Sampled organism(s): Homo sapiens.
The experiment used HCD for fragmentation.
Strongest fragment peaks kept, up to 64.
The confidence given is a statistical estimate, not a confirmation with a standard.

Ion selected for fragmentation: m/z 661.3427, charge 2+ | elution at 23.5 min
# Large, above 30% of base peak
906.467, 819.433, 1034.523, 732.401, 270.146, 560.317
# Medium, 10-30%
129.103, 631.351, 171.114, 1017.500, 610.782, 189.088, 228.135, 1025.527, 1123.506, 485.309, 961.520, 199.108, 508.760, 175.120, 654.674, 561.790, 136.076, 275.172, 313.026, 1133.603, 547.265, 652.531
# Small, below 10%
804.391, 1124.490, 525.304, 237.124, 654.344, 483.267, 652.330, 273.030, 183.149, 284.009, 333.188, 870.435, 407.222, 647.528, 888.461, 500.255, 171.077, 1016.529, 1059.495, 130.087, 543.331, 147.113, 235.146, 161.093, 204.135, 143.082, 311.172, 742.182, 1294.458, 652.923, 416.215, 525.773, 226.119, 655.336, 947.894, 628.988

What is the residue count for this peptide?
The peptide is 13 residues long.

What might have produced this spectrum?
1. STVQSSTAGNTLR (prob. 99%)

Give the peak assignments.
175.12: y(1)+
560.32: y(5)+
631.35: y(6)+
732.40: y(7)+
819.43: y(8)+
906.47: y(9)+
1034.52: y(10)+
1133.60: y(11)+
189.09: b(2)+
416.22: b(4)+
888.46: y(9)-H2O+
1017.50: y(10)-NH3+
508.76: y(10)-H2O++
171.08: b(2)-H2O+
270.15: b(3)-H2O+
161.09: a(2)+
652.33: p-H2O++
228.14: int VQ

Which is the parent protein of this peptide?
Activating molecule in BECN1-regulated autophagy protein 1 (AMBRA1, Q9C0C7), residues 372 to 384.

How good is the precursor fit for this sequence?
The calculated m/z comes out at 661.3390, for an error of +5.7 ppm.

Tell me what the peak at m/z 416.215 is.
m/z 416.215: b(4)+, the first 4 residues (STVQ), charge 1+.